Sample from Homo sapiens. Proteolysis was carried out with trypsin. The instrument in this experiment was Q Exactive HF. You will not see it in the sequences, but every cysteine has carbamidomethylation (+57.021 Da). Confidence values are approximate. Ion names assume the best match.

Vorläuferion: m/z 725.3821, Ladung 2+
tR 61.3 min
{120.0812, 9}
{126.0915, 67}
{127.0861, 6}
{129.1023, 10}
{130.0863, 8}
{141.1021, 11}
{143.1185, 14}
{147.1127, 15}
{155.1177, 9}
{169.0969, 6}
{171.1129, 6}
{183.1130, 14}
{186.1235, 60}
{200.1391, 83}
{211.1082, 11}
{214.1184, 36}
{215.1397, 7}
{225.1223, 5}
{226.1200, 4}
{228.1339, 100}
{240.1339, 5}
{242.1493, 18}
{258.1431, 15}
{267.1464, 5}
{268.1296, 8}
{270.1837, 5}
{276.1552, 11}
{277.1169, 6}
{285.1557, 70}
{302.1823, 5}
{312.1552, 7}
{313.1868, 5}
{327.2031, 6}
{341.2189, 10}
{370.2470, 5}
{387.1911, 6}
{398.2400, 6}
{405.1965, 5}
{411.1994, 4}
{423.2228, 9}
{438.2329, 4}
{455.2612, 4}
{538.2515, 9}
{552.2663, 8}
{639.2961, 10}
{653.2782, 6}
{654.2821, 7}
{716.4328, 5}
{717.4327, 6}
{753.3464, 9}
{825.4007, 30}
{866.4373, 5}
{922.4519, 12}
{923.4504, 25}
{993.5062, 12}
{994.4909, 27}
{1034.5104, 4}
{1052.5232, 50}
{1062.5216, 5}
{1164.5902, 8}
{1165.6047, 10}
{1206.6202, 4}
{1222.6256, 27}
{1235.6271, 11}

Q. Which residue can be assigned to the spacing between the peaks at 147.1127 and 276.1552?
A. Between the peaks lies a gap of 129.0425, matching glutamate (E), for which the residue mass is 129.0426.

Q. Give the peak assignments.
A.
immonium F	120.0812
immonium K(ac)-NH3	126.0915
y1-H2O	129.1023
y1-NH3	130.0863
immonium K(ac)	143.1185
y1	147.1127
internal LG	171.1129
a2	200.1391
b2-NH3	211.1082
b2	228.1339
y2-H2O	258.1431
b3-H2O	267.1464
b3-NH3	268.1296
y2	276.1552
internal FE	277.1169
b3	285.1557
b6^2+	313.1868
internal GK(ac)V	327.2031
internal IGK(ac)	341.2189
a4	370.2470
y3-H2O	387.1911
b4	398.2400
y3	405.1965
b5-NH3	438.2329
b5	455.2612
y4	552.2663
y5	639.2961
y7	825.4007
y9-H2O	1034.5104
y9	1052.5232
y10	1165.6047
y11	1222.6256

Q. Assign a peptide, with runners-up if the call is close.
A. {"NLGIGK(ac)VSSFEEK": "secure, 99%"}

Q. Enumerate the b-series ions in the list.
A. b2, b3, b4, b5 and b6.

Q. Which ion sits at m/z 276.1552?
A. The annotation at m/z 276.1552 is y2, which stands for the last 2 residues (EK), charge 1+.

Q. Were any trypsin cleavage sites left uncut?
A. None were missed.

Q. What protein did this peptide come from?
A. Malate dehydrogenase, mitochondrial (MDH2, P40926), residues 302 to 314.